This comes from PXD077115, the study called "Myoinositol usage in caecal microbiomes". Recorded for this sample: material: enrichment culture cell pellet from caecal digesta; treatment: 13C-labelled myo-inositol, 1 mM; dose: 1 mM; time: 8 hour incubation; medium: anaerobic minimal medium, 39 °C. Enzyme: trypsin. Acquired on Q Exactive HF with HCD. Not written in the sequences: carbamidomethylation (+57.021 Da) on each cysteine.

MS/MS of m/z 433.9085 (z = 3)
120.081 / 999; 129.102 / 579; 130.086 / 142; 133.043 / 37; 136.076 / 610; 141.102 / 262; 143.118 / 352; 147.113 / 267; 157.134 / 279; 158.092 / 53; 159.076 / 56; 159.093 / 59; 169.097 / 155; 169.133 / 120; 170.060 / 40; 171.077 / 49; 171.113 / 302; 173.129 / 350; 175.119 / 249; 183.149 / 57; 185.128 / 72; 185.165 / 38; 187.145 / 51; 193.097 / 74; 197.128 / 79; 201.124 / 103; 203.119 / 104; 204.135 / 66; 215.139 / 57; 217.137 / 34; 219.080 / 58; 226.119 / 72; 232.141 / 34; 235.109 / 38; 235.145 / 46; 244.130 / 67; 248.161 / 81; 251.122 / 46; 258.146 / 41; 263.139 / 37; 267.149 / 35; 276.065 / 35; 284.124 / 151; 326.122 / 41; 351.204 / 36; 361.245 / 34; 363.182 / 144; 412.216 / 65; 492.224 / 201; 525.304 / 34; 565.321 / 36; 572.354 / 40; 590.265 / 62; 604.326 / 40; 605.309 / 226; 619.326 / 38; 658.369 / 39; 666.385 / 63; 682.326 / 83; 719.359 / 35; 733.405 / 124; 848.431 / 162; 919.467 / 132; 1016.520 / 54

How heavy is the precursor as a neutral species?
1298.704 Da, obtained as 3 × (m/z − 1.00728).

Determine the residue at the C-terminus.
R, that is, arginine.

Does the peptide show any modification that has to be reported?
Negative.

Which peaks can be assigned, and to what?
175.119 [y(1)+ +R]; 232.141 [y(2)+ +G]; 363.182 [y(3)+ +M]; 492.224 [y(4)+ +E]; 605.309 [y(5)+ +I]; 733.405 [y(6)+ +K]; 848.431 [y(7)+ +D]; 919.467 [y(8)+ +A]; 1016.520 [y(9)+ +P]; 171.113 [b(2)+ +IG]; 158.092 [y(1)-NH3+]; 143.118 [a(2)+]; 284.124 [int. PAD]; 412.216 [int. PADK]; 525.304 [int. PADKI]

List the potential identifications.
#1 IGLPADKIEMGR (0.99)

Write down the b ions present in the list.
b2.

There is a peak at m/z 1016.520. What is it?
Identity of m/z 1016.520: y(9)+ - the last 9 residues (PADKIEMGR), charge 1+.

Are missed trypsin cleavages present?
Yes, 1: after K7.